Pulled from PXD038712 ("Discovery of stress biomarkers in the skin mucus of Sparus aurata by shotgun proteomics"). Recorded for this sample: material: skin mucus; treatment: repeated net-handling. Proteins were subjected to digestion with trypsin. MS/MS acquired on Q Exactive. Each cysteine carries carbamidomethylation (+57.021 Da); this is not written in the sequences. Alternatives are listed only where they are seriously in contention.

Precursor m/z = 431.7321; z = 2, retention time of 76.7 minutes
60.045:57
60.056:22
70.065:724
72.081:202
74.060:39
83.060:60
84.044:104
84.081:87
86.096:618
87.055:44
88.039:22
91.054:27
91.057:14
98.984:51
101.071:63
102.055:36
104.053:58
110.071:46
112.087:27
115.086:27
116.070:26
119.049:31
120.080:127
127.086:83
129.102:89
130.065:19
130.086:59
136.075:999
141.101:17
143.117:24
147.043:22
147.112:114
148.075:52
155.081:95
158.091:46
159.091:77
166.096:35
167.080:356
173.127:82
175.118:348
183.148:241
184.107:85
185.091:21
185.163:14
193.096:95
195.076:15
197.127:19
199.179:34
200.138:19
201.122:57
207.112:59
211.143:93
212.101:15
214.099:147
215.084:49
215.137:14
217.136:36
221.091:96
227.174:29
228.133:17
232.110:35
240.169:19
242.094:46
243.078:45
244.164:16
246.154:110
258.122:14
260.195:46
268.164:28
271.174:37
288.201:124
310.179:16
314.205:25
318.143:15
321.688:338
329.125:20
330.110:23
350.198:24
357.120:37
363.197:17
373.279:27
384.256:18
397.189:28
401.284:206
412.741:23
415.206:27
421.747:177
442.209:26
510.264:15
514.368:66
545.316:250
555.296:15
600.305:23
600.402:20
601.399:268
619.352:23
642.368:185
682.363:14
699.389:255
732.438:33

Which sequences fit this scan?
YGPLWAR
Match probability: 98%
Other contenders: nothing close

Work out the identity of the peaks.
136.075 → imm(Y)
70.065 → imm(P)
86.096 → imm(L/I)
175.118 → y1
321.688 → y5 2+
699.389 → y6
545.316 → y4
183.148 → internal PL-CO
642.368 → y5
246.154 → y2
221.091 → b2
193.096 → a2
155.081 → internal GP
211.143 → internal PL
127.086 → internal GP-CO
159.091 → imm(W)
158.091 → y1-NH3
268.164 → internal GPL
112.087 → imm(R-NH3)
415.206 → y3-NH3
350.198 → y6 2+
318.143 → b3
258.122 → internal WA
682.363 → y6-NH3
Another precursor seems to contribute: QMSLLLR [z=2] - y2 288.201, y3 401.284, y4 514.368, y5 601.399, y6 732.438